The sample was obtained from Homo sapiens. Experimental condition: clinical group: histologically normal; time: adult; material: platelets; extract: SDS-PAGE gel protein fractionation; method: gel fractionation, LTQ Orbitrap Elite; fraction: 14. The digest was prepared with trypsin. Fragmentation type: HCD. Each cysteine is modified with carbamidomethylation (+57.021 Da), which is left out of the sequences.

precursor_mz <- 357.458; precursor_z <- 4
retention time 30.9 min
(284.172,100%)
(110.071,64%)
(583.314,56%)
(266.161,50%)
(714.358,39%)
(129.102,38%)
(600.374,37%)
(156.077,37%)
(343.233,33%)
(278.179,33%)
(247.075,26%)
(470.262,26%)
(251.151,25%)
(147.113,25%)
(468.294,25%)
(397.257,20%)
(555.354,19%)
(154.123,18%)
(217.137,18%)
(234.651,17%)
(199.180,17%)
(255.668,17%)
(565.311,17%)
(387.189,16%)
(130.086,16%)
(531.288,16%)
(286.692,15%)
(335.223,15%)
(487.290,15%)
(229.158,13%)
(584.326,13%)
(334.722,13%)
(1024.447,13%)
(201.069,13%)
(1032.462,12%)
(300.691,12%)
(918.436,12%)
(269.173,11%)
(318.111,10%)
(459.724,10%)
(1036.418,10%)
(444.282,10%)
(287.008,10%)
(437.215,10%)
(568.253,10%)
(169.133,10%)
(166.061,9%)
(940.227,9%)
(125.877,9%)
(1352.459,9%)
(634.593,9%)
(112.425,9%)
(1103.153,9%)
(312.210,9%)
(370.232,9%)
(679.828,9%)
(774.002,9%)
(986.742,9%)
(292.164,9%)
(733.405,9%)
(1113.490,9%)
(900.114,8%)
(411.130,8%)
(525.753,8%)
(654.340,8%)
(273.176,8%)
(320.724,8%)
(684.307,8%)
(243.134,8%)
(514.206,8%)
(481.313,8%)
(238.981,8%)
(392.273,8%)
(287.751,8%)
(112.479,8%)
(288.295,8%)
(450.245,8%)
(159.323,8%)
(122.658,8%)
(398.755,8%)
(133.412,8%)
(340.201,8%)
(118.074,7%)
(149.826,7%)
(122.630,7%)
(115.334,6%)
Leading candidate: KKTELIMDAIHK (99%)
PTMs: none
Intensity explained: 43%
Bonds covered: 9 of 11
Species: Homo sapiens
Observed mass: 1425.803 Da
Residues whose order the peaks leave open: T3-E4
Fragment matches: imm(H) = 110.07 | b2^2+ = 129.10 | y1-17 = 130.09 | y1 = 147.11 | y4^2+ = 234.65 | y2-18 = 266.16 | y2 = 284.17 | y5^2+ = 292.16 | b5^2+ = 300.69 | int MDA = 318.11 | y3 = 397.26 | int DAIH = 437.22 | y4 = 468.29 | b4-17 = 470.26 | b4 = 487.29 | y5-18 = 565.31 | y5 = 583.31 | b5 = 600.37 | y6 = 714.36